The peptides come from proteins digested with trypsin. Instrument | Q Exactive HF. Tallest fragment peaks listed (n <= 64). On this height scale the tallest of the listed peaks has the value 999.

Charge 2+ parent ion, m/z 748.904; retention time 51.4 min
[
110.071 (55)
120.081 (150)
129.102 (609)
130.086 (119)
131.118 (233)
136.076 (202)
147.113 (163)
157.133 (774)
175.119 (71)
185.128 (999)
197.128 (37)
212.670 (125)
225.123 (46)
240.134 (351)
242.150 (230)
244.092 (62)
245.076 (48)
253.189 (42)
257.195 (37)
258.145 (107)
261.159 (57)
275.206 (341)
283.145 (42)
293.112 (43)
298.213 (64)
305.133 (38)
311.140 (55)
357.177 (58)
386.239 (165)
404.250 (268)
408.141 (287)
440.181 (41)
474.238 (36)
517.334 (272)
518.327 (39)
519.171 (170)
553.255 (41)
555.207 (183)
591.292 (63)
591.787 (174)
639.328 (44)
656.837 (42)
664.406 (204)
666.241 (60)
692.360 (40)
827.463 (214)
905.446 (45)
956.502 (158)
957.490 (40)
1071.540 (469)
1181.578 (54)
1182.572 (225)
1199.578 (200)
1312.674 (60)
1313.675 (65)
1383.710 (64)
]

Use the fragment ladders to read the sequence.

The 2+ precursor at m/z 748.904 corresponds to a neutral mass of 1495.793 Da.

y ions read from the C-terminal end; the starting point is water plus a proton (19.018):
y1 147.113: +128.095 = K
y2 275.206: +128.093 = K
y3 404.250: +129.044 = E
y4 517.334: +113.084 = L/I
y5 664.406: +147.072 = F
y6 827.463: +163.057 = Y
y7 956.502: +129.039 = E
y8 1071.540: +115.038 = D
y10 1312.674: +241.134 = possibly L/I + Q (order not shown)
y11 1383.710: +71.036 = A
Going from the last y ion to the whole peptide (MH+): 113.09 = L/I

Take a proton (1.007) as the start and read the b series from the N-terminus:
b2 185.128: +184.121 = possibly A + L/I (order not shown)
b3 298.213: +113.085 = L/I

b 298.213 plus y 1071.540 differs from the neutral mass plus two protons by 128.06 = Q

The matched sequence, IALQDEYFIEKK, has a theoretical mass of 1495.792 Da. The steps do not tell L from I, so the letters chosen there are not shown by the ladders.

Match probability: 0.99
Assignments: 120.081 (Imm-F); 129.102 (y1-H2O); 130.086 (y1-NH3); 136.076 (Imm-Y); 147.113 (y1); 157.133 (a2); 185.128 (b2); 240.134 (int. EK-H2O); 242.150 (int. LQ); 244.092 (int. QD); 245.076 (int. DE); 257.195 (y2-H2O); 258.145 (int. EK); 261.159 (int. FI); 275.206 (y2); 283.145 (int. YF-CO); 293.112 (int. EY); 298.213 (b3); 311.140 (int. YF); 357.177 (int. LQD); 386.239 (y3-H2O); 404.250 (y3); 408.141 (int. DEY); 440.181 (int. EYF); 517.334 (y4); 555.207 (int. DEYF); 591.292 (y9-H2O++); 591.787 (y9-NH3++); 656.837 (y10++); 664.406 (y5); 692.360 (y11++); 827.463 (y6); 956.502 (y7); 1071.540 (y8); 1181.578 (y9-H2O); 1182.572 (y9-NH3); 1199.578 (y9); 1312.674 (y10); 1313.675 (y10 isotope); 1383.710 (y11)